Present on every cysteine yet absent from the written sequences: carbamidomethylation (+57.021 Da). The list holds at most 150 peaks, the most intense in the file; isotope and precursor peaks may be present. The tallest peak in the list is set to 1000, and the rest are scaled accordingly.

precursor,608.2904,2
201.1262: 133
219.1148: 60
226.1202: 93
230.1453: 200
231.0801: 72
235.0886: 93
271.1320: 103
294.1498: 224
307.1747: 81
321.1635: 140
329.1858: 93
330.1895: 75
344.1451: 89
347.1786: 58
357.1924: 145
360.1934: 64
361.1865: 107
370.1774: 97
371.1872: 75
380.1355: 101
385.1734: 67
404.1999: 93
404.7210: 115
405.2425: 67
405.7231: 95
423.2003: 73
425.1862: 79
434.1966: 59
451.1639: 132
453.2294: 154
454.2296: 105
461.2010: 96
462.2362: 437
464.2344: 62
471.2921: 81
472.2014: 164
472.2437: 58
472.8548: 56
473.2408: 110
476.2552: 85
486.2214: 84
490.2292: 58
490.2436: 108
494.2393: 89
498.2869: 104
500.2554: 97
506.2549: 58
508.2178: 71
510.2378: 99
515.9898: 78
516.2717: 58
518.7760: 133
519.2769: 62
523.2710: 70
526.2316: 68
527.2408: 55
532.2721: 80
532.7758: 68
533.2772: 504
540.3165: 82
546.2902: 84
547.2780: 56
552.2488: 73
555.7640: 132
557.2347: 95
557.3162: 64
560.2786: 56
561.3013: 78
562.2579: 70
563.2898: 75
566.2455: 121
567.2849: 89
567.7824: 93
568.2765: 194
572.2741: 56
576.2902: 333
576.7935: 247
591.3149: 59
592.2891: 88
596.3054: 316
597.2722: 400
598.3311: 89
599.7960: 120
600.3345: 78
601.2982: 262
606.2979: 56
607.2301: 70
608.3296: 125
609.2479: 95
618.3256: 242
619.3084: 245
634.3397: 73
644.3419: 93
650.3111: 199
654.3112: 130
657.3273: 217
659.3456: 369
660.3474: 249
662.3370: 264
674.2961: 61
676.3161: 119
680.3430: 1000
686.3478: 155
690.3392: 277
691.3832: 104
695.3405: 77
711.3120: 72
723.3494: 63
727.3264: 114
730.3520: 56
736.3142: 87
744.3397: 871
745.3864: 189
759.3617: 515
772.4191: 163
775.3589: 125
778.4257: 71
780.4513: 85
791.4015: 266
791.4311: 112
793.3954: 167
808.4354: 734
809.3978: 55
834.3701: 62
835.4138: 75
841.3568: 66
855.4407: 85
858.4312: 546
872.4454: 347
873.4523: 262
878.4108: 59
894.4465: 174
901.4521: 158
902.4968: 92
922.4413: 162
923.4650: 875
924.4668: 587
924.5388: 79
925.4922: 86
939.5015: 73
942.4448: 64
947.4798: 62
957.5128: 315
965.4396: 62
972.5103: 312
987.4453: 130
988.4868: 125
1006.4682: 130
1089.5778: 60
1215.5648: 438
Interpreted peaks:
- y2, 294.1498
- y3, 425.1862
- y4, 526.2316
- y5, 597.2722
- y6, 744.3397
- y7, 872.4454
- y8, 987.4453
- y8 2+, 494.2393
- b3, 344.1451
- b4, 472.2437
- b5, 619.3084
- b6, 690.3392
- b7, 791.4015
- b8, 922.4413
- y4-CH4SO, 462.2362
- y4-H2O, 508.2178
- y5-CH4SO, 533.2772
- y6-CH4SO, 680.3430
- y6-NH3, 727.3264
- y7-CH4SO, 808.4354
- y8-CH4SO, 923.4650
- b5-H2O, 601.2982
- a2, 201.1262
- a5, 591.3149
- p-CH4SO 2+, 576.2902
- p-CH4SO 2+ isotope, 576.7935
- y7 isotope, 873.4523
- y8-CH4SO isotope, 924.4668
Best candidate: DLDKFATMM(ox)K
How sure: 95%
Modifications: oxidation on M9
Formula: C52H86N12O17S2
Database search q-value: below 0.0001
Protein match: Apolipoprotein M (LOC116050960, A0A8D0ASB1)
Residues: 225-234

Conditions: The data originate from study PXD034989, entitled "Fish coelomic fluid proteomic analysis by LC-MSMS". For digestion, trypsin was used. These spectra were measured on timsTOF Pro.